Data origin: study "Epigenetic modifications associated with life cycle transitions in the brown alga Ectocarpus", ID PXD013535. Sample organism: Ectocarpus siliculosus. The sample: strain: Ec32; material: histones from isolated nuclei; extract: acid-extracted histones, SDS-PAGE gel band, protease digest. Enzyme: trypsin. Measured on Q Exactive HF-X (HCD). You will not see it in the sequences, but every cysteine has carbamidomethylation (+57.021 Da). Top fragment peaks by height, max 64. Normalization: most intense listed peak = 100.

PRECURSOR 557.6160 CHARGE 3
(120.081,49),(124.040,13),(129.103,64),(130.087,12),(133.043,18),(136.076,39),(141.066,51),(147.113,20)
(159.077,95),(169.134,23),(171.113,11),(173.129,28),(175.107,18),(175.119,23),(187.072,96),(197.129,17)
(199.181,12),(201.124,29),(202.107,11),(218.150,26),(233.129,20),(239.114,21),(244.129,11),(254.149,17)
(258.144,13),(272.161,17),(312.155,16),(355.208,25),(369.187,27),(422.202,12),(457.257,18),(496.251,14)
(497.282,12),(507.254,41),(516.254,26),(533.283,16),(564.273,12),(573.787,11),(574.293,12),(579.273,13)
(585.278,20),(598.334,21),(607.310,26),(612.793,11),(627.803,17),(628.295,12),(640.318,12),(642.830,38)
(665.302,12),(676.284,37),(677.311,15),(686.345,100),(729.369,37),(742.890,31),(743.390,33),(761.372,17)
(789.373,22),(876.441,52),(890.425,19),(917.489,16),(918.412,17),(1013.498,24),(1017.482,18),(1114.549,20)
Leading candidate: GEISAVTHFMTAAHAK
P(correct): 99%
Mods: none | Elemental formula: C73H115N21O22S | Calculated mass: 1669.8246 Da | Precursor mass error: +0.9 ppm | Intensity explained: 56% | Cleavages seen: 13 of 15 | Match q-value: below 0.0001 | From protein: Mannitol 1-phosphate dehydrogenase (MPDH1, D7FMJ8) | Protein positions: 97-112 | Measured neutral mass: 1669.826 Da
Peaks accounted for: 147.113 -> y1, 218.150 -> y2, 355.208 -> y3, 497.282 -> y5, 598.334 -> y6, 729.369 -> y7, 876.441 -> y8, 1013.498 -> y9, 507.254 -> y9++, 1114.549 -> y10, 607.310 -> y11++, 642.830 -> y12++, 686.345 -> y13++, 742.890 -> y14++, 187.072 -> b2, 129.103 -> y1-H2O, 130.087 -> y1-NH3, 201.124 -> y2-NH3, 159.077 -> a2, 272.161 -> a3, 171.113 -> internal AV, 239.114 -> internal TH, 244.129 -> internal TAA, 258.144 -> internal SAV, 120.081 -> immonium F, 743.390 -> y14++ isotope